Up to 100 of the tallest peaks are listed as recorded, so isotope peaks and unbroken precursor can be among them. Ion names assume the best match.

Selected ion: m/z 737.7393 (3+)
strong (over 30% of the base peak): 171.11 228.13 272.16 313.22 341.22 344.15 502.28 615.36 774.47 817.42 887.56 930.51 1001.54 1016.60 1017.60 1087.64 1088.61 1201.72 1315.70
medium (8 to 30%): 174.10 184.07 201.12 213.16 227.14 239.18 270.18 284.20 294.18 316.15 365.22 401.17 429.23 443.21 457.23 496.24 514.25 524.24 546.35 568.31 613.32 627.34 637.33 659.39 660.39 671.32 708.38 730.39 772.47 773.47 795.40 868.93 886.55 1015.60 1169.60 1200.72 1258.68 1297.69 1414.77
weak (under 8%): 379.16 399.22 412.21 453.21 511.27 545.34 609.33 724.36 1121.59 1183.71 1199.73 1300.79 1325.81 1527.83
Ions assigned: 294.18 (y(2) +FK), 365.22 (y(3) +A), 502.28 (y(4) +H), 615.36 (y(5) +L), 730.39 (y(6) +D), 817.42 (y(7) +S), 930.51 (y(8) +L), 1001.54 (y(9) +A), 1258.68 (y(12) +GLS), 1315.70 (y(13) +G), 1414.77 (y(14) +V), 171.11 (b(2) +AV), 228.13 (b(3) +G), 341.22 (b(4) +L), 1297.69 (y(13)-H2O), 313.22 (a(4)), 270.18 (internal VGL), 272.16 (internal LSA), 284.20 (internal GLI), 316.15 (internal LSD), 344.15 (internal IDD), 399.22 (internal GLID), 429.23 (internal LSDL), 443.21 (internal DDLV), 453.21 (internal SDLH), 457.23 (internal LIDD)
Proposed sequence: AVGLIDDLVGGLSALSDLHAFK - 0.99
Intensity explained: 52%
Backbone bonds with an ion: 14 of 21
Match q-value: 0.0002
Protein match: Alpha-globin (Q91469)
Species: Salmo salar
Stretches of unproven order: A1-V2, I5-L8, G11-S13, F21-K22

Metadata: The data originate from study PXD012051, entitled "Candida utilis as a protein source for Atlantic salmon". Sample species: Salmo salar. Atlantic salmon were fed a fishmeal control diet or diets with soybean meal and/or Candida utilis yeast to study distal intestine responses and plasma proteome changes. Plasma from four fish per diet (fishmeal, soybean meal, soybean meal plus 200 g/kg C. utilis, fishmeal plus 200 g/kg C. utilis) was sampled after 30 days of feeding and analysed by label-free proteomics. Digest: trypsin. Instrument of acquisition: Q Exactive.